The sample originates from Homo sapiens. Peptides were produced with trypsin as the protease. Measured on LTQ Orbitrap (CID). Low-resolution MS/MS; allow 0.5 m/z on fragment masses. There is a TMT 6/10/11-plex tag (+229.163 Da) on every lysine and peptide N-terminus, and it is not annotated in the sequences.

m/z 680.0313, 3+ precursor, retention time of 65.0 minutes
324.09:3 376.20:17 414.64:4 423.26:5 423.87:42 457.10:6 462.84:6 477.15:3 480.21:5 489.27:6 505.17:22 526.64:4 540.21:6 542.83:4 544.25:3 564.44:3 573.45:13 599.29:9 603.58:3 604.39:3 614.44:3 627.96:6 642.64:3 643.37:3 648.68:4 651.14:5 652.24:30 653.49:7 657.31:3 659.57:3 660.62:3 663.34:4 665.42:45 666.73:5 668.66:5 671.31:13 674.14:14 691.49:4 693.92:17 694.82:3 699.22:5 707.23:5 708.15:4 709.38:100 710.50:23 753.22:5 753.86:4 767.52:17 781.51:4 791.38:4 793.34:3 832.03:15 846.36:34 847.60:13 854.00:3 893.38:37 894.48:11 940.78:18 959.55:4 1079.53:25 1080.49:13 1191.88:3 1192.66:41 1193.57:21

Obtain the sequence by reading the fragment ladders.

With m/z 680.0313 and charge 3+, the precursor has a neutral mass of 2037.072 Da.

y-ion ladder, read starting at the C-terminus, from H2O plus a proton (19.018):
y1 376.20: +357.18 = K(+229.16)
y2 505.17: +128.97 = E
y3 652.24: +147.07 = F
y4 709.38: +57.14 = G
y5 846.36: +136.98 = H
y6 959.55: +113.19 = L/I
From the last y ion to the whole peptide (MH+): 1078.53 = residues left unassigned

b fragments, read from the N-terminus, starting with one proton (1.007):
b2 457.10: +456.09 = a gap that could be A + R, or L/I + N, or Q + V, after taking off the terminal +229.16
b3 544.25: +87.15 = S
b4 707.23: +162.98 = Y
b ion 893.38: +186.15 = a gap that could be W, or A + D, or E + G, or S + V
b ion 1079.53: +186.15 = W
b ion 1192.66: +113.13 = L/I

What the steps support is [456.09 Da]SY[186.15 Da]WLHGFEK; they leave the rest open. Read L as L or I.

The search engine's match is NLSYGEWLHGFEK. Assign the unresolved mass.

(+229.16)-NL weighs 456.290, for the gap of 456.09.
GE weighs 186.064, for the gap of 186.15.
Calculated mass 2037.073 Da; observed 2037.072 Da.

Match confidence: 0.99
What each peak is: 376.20 y(1), 505.17 y(2), 652.24 y(3), 709.38 y(4), 846.36 y(5), 423.87 y(5)^2, 959.55 y(6), 480.21 y(6)^2, 573.45 y(7)^2, 791.38 y(11)^2, 457.10 b(2), 544.25 b(3), 707.23 b(4), 893.38 b(6), 1079.53 b(7), 540.21 b(7)^2, 1192.66 b(8), 665.42 b(9)^2, 693.92 b(10)^2, 767.52 b(11)^2, 832.03 b(12)^2, 674.14 precursor-H2O^3, 710.50 y(4)+i, 894.48 b(6)+i, 1080.49 b(7)+i, 1193.57 b(8)+i